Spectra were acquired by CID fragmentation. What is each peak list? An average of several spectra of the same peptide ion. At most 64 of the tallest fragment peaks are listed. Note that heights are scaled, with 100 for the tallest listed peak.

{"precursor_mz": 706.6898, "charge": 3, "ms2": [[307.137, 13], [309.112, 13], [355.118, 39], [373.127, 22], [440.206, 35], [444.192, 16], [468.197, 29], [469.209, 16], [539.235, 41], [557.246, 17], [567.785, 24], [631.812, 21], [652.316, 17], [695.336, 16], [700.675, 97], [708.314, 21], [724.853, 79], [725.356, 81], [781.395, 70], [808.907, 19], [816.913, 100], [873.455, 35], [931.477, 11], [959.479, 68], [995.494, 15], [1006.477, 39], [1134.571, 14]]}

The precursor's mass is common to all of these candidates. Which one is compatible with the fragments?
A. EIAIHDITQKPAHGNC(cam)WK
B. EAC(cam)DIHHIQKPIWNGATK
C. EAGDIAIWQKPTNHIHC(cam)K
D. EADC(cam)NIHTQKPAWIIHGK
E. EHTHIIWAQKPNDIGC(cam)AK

The answer is C. Matched b and y ions: 0 for A, 1 for B, 13 for C, 1 for D and 0 for E.

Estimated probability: 99%
Interpreted peaks: [(307.137, "y2"), (355.118, "b4-H2O"), (373.127, "b4"), (444.192, "y3"), (468.197, "b5-H2O"), (469.209, "b5-H2O 13C"), (539.235, "b6-H2O"), (557.246, "b6"), (567.785, "y9²⁺"), (631.812, "y10²⁺"), (652.316, "b7-H2O"), (700.675, "precursor-H2O³⁺"), (724.853, "y11²⁺"), (725.356, "y11²⁺ 13C"), (781.395, "b14²⁺"), (816.913, "y13²⁺"), (873.455, "y14²⁺"), (959.479, "y16²⁺"), (1006.477, "y8"), (1134.571, "y9")]